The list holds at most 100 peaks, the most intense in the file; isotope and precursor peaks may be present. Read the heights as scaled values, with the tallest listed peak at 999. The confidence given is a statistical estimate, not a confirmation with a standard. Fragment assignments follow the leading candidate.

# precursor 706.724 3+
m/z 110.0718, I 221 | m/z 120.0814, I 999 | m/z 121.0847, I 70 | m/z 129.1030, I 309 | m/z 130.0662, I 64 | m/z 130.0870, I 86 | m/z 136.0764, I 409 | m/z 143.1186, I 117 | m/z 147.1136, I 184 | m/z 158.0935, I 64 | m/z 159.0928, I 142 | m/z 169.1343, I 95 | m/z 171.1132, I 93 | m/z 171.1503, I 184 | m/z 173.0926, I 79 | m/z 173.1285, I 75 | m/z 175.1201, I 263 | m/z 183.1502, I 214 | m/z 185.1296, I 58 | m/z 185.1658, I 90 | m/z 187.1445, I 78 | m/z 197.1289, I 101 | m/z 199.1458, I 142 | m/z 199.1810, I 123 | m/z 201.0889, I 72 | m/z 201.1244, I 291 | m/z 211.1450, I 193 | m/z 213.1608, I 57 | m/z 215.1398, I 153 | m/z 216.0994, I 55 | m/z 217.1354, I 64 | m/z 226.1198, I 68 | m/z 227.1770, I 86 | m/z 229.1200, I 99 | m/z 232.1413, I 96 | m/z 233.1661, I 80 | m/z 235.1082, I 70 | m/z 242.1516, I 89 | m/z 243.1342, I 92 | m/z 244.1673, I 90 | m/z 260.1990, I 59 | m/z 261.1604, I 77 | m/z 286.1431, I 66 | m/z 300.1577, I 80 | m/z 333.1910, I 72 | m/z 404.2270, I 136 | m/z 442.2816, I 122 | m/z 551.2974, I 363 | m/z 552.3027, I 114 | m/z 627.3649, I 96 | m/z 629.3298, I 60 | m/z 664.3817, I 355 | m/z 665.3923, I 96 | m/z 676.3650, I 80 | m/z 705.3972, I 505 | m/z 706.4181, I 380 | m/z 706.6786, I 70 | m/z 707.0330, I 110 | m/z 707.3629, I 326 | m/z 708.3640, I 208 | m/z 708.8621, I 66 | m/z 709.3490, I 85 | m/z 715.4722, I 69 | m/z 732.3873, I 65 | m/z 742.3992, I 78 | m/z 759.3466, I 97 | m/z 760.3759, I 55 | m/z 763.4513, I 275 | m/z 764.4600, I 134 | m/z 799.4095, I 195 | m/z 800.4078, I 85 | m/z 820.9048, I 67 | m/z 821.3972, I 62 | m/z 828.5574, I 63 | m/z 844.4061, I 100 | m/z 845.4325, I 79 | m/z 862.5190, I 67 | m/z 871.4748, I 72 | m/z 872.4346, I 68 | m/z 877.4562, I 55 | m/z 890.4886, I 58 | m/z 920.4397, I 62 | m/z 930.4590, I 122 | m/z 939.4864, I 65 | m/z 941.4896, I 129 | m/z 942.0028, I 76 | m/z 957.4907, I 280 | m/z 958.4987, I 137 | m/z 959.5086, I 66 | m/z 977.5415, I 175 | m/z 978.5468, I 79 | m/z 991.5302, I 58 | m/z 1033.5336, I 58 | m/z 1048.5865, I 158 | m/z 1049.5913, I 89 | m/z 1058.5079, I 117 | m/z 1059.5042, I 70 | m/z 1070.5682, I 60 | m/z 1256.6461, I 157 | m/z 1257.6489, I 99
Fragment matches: 175.1201 -> y1 | 232.1413 -> y2 | 333.1910 -> y3 | 404.2270 -> y4 | 551.2974 -> y5 | 664.3817 -> y6 | 763.4513 -> y7 | 862.5190 -> y8 | 977.5415 -> y9 | 1048.5865 -> y10 | 199.1458 -> b2 | 844.4061 -> b8 | 957.4907 -> b9 | 1070.5682 -> b10 | 1256.6461 -> b12 | 158.0935 -> y1-NH3 | 939.4864 -> b9-H2O | 171.1503 -> a2 | 286.1431 -> internal ADV | 300.1577 -> internal IAD | 120.0814 -> immonium F | 121.0847 -> immonium F 13C | 552.3027 -> y5 13C | 764.4600 -> y7 13C | 958.4987 -> b9 13C | 959.5086 -> b9 13C2 | 978.5468 -> y9 13C | 1049.5913 -> y10 13C | 1257.6489 -> b12 13C
Top candidate: VVTDKGDELIADVVLFATGR
Est. probability: 0.90
Could also be: none in contention
Mods: none
Calculated monoisotopic mass: 2117.1368 Da
Cleavages seen: 13 of 19
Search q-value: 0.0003
Order not fixed by the main ion series: T3-E8

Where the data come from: Digestion of the proteins employed trypsin. Acquired with HCD fragmentation.